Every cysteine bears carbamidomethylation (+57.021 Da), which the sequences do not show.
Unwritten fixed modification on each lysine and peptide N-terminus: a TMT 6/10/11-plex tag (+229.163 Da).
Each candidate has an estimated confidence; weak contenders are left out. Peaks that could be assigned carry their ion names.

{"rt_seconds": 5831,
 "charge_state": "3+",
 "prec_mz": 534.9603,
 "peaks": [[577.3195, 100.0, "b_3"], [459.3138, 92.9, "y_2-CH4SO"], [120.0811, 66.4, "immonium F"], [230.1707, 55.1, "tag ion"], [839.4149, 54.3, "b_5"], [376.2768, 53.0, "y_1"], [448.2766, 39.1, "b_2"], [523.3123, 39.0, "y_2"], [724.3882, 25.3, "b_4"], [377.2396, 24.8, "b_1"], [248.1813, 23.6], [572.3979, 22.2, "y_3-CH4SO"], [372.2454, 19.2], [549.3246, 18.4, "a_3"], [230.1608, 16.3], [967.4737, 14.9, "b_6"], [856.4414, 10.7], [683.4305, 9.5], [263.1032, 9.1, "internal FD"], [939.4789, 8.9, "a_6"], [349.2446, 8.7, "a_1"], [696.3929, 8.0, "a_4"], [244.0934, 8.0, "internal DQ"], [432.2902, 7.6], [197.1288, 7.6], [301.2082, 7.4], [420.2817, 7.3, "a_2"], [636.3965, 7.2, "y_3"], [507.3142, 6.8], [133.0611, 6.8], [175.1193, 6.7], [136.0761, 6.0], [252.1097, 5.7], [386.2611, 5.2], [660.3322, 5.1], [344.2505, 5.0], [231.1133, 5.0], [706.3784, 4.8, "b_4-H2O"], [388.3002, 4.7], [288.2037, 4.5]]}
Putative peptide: FAEFDQIM(ox)K
Assignment confidence: confident
Other possibilities: none
Modified residues: oxidation on M8
Calculated monoisotopic mass: 1601.8529 Da
Backbone bonds with an ion: 8 of 8
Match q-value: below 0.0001
Source protein: Unconventional myosin-VI (Myo6, Q64331)
Residues: 763-771
Protein's organism: Mus musculus
Residues the ladder does not order: none

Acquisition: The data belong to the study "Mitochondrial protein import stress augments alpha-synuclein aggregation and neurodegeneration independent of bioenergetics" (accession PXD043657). Sample species: Mus musculus. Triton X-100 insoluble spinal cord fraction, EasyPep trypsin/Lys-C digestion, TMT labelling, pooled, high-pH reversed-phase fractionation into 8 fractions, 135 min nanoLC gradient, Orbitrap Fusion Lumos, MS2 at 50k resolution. Sample conditions: material: spinal cord, Triton X-100 insoluble fraction; extract: 0.5% Triton X-100 insoluble fraction. The peptides result from digestion with trypsin. Source instrument: Orbitrap Fusion Lumos.